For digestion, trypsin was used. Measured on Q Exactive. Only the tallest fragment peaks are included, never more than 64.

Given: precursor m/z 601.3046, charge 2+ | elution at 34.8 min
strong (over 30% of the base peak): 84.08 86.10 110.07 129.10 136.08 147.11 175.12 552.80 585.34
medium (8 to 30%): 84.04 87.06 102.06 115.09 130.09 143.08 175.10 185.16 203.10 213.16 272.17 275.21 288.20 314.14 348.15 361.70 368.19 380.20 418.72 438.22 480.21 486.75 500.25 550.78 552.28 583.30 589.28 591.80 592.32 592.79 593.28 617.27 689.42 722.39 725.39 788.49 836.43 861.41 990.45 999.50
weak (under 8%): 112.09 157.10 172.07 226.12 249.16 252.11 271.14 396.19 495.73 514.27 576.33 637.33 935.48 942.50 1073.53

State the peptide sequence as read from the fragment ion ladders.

Given a precursor m/z of 601.3046 and a charge of 2+, the neutral mass equals 1200.595 Da.

Series: y; read from: C-terminus; start: water plus a proton (19.018):
y1 175.12: +156.10 = R
y? 585.34: +410.22 = unidentified residues
y? 722.39: +137.05 = H
y? 836.43: +114.04 = N
y? 999.50: +163.07 = Y
Delta (MH+ - last y): 202.10 = a mass that would fit T + T

The b series is read from the N-terminus and starts from a proton (1.007):
b2 203.10: +202.09 = a gap that fits A + M, or C + V, or T + T (order open)
b4 480.21: +277.11 = a gap that fits N + Y (order open)
b5 617.27: +137.06 = H

That gives <gap 202.09>YNH<gap 410.22>R; these steps do not settle the rest.

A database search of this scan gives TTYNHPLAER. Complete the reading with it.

TT accounts for the 202.09 gap (calc. 202.095).
PLAE accounts for the 410.22 gap (calc. 410.217).
The peptide's calculated mass is 1200.589 Da.

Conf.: very high
Annotated peaks:
84.04  immonium E-H2O
86.10  immonium L/I
87.06  immonium N
102.06  immonium E
110.07  immonium H
112.09  immonium R-NH3
136.08  immonium Y
175.10  a2
175.12  y1
203.10  b2
252.11  internal NH
348.15  b3-H2O
361.70  y6(2+)
418.72  y7(2+)
480.21  b4
500.25  y8(2+)
550.78  y9(2+)
585.34  y5
589.28  a5
592.79  prec-NH3(2+)
617.27  b5
722.39  y6
836.43  y7
999.50  y8